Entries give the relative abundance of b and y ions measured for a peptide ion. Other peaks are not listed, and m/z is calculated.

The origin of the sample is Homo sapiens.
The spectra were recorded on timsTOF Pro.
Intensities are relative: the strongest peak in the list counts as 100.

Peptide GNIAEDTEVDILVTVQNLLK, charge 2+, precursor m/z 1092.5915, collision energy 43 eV
1. 285.156 ... 100.0 b3
2. 714.451 ... 57.8 y6
3. 487.324 ... 46.0 y4
4. 1044.448 ... 44.9 b10
5. 356.193 ... 44.4 b4
6. 1140.735 ... 43.8 y10
7. 701.310 ... 41.2 b7
8. 929.421 ... 40.6 b9
9. 615.382 ... 38.0 y5
10. 600.262 ... 36.4 b6
11. 485.235 ... 31.0 b5
12. 815.499 ... 30.0 y7
13. 1027.651 ... 28.3 y9
14. 1483.873 ... 23.5 y13
15. 1369.685 ... 22.5 b13
16. 914.567 ... 17.1 y8
17. 1354.830 ... 17.1 y12

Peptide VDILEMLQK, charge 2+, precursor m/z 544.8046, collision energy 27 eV
1. 761.423 ... 100.0 y6
2. 215.103 ... 85.6 b2
3. 275.171 ... 83.2 y2
4. 648.339 ... 68.0 y5
5. 989.534 ... 64.8 y8
6. 328.187 ... 62.4 b3
7. 519.296 ... 60.0 y4
8. 388.255 ... 55.2 y3
9. 441.271 ... 51.2 b4
10. 874.507 ... 20.8 y7

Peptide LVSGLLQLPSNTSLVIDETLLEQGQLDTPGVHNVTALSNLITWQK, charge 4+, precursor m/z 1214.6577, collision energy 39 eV
1. 1104.095 ... 100.0 y20++
2. 275.171 ... 89.5 y2
3. 583.381 ... 84.8 b6
4. 1373.779 ... 65.7 y12
5. 1047.553 ... 55.3 y19++
6. 1168.124 ... 54.3 y21++
7. 824.524 ... 17.1 b8

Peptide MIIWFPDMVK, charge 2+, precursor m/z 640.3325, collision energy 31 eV
1. 736.370 ... 100.0 y6
2. 245.132 ... 76.7 b2
3. 358.216 ... 43.8 b3
4. 589.301 ... 35.8 y5
5. 1035.533 ... 35.0 y8
6. 922.449 ... 21.9 y7

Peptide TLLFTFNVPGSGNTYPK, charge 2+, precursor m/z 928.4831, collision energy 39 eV
1. 920.447 ... 100.0 y9
2. 244.166 ... 87.6 y2
3. 215.139 ... 71.5 b2
4. 837.451 ... 67.2 b7
5. 766.373 ... 53.8 y7
6. 576.339 ... 47.9 b5
7. 1133.559 ... 38.7 y11
8. 1019.516 ... 35.5 y10
9. 328.223 ... 33.9 b3
10. 679.341 ... 31.2 y6
11. 936.519 ... 29.6 b8
12. 475.292 ... 28.5 b4
13. 407.229 ... 23.1 y3
14. 1280.627 ... 10.2 y12
15. 723.408 ... 4.8 b6